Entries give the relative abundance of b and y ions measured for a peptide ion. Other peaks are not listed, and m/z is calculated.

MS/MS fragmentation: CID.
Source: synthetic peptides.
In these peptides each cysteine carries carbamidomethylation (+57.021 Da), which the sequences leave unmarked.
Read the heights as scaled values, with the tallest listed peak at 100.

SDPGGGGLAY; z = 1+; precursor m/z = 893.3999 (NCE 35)
471.183 2 b6+
528.205 3 b7+
537.267 2 y6+
641.289 53 b8+
691.341 100 y8+
712.326 100 b9+

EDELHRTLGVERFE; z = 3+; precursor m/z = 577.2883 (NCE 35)
245.077 2 b2+
295.129 2 y2+
340.174 2 y5++
368.685 1 y6++
374.119 6 b3+
390.685 3 b6++
425.227 1 y7++
441.209 10 b7++
451.230 7 y3+
497.751 27 b8++
526.262 9 b9++
553.801 46 y9++
580.273 9 y4+
622.331 74 y10++
624.262 5 b5+
640.318 2 b11++
679.341 46 y5+
718.368 3 b12++
736.362 100 y6+
743.394 23 y12++
780.363 1 b6+
791.902 4 b13++
800.908 5 y13++
849.446 10 y7+
950.494 6 y8+

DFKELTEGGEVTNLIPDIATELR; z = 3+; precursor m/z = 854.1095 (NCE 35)
288.203 2 y2+
457.751 12 y8++
514.293 2 y9++
518.293 3 y4+
589.330 4 y5+
603.288 1 b11++
633.324 2 b5+
653.812 2 b12++
678.380 1 y12++
702.414 5 y6+
710.833 3 b13++
734.372 4 b6+
767.375 32 b14++
792.436 3 y14++
817.441 4 y7+
820.946 3 y15++
823.917 76 b15++
863.415 2 b7+
913.978 2 y17++
914.494 100 y8+
920.436 1 b8+
964.502 2 y18++
977.457 2 b9+
986.499 3 b18++
1022.018 3 b19++
1027.578 17 y9+
1072.542 2 b20++
1106.500 2 b10+
1137.063 1 b21++
1140.662 3 y10+
1193.605 2 b22++
1205.568 1 b11+
1254.705 1 y11+
1533.743 1 b14+
1646.827 4 b15+

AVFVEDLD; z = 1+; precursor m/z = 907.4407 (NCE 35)
318.181 1 b3+
417.250 3 b4+
491.198 5 y4+
546.292 4 b5+
590.267 5 y5+
661.319 19 b6+
737.335 15 y6+
774.403 100 b7+
836.404 3 y7+

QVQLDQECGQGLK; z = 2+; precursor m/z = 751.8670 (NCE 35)
317.218 18 y3+
356.193 9 b3+
469.277 9 b4+
502.298 27 y5+
574.274 9 y10++
584.304 9 b5+
638.304 45 y11++
662.329 50 y6+
712.362 5 b6+
791.372 45 y7+
841.405 9 b7+
919.430 59 y8+
1001.436 5 b8+
1034.457 100 y9+
1147.541 45 y10+
1186.516 9 b10+
1275.600 32 y11+
1356.621 9 b12+